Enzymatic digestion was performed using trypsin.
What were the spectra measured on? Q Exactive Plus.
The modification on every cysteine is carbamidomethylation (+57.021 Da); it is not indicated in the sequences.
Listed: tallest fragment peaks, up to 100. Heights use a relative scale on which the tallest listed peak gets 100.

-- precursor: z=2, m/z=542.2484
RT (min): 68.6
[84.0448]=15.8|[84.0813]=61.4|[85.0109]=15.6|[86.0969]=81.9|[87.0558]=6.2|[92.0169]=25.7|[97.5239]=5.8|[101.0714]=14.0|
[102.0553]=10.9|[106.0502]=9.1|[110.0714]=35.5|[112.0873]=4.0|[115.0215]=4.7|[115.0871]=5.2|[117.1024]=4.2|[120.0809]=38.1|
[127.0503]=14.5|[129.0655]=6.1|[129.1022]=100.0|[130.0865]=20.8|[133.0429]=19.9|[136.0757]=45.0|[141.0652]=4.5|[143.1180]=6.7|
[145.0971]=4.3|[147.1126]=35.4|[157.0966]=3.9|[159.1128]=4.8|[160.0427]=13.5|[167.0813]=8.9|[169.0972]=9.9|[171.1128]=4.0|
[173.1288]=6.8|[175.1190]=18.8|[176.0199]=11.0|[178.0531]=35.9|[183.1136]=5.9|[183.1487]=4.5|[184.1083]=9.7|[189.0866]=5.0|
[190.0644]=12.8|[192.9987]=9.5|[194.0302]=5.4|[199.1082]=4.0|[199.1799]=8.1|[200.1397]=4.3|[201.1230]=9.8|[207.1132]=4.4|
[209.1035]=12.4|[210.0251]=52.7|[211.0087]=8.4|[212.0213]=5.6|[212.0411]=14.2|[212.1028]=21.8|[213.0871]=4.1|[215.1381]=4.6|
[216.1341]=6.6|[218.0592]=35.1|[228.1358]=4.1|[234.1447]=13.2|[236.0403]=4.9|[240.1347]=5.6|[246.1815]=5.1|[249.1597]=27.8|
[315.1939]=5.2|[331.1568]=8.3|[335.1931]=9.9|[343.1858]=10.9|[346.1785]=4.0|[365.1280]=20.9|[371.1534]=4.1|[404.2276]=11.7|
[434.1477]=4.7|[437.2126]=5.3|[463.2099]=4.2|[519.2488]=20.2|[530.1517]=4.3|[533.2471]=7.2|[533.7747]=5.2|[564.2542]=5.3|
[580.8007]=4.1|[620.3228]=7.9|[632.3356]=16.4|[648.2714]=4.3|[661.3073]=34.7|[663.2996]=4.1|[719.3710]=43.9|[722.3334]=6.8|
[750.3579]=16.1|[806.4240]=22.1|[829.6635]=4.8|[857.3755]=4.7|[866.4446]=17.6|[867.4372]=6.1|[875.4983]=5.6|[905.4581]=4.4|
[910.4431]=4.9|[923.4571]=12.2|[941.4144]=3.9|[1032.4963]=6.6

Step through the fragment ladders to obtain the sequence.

The uncharged mass of the precursor at m/z 542.2484 (2+) is 1082.482 Da.

y ions, from the C-terminus, starting at water plus a proton (19.018):
y1 175.1190: +156.1012 = R
y3 404.2276: +229.1086 = possibly Q + T (order not shown)
y4 519.2488: +115.0212 = D
y5 632.3356: +113.0868 = L/I
y6 719.3710: +87.0354 = S
y7 866.4446: +147.0736 = F
y8 923.4571: +57.0125 = G
Subtract the last y ion from the whole peptide (MH+): 160.03 = C(+57.02)

b series, reading in from the N-terminus, initial value a proton (1.007):
b2 218.0592: +217.0519 = possibly C(+57.02) + G (order not shown)
b3 365.1280: +147.0688 = F

The steps fix CGFSLD{229.1086}R, where a mass stands for residues that they leave open. I and L are not distinguished.

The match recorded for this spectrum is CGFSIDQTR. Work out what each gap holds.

229.1086 Da is QT, whose residues add up to 229.106.
The peptide's calculated mass is 1082.481 Da.

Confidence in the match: secure
Annotation: 84.0448 Imm-Q-NH3 | 86.0969 Imm-L/I | 101.0714 Imm-Q | 112.0873 Imm-R-NH3 | 120.0809 Imm-F | 133.0429 a1 | 175.1190 y1 | 190.0644 a2 | 218.0592 b2 | 365.1280 b3 | 404.2276 y3 | 434.1477 b4-H2O | 519.2488 y4 | 533.2471 precursor-H2O^2 | 632.3356 y5 | 719.3710 y6 | 866.4446 y7 | 923.4571 y8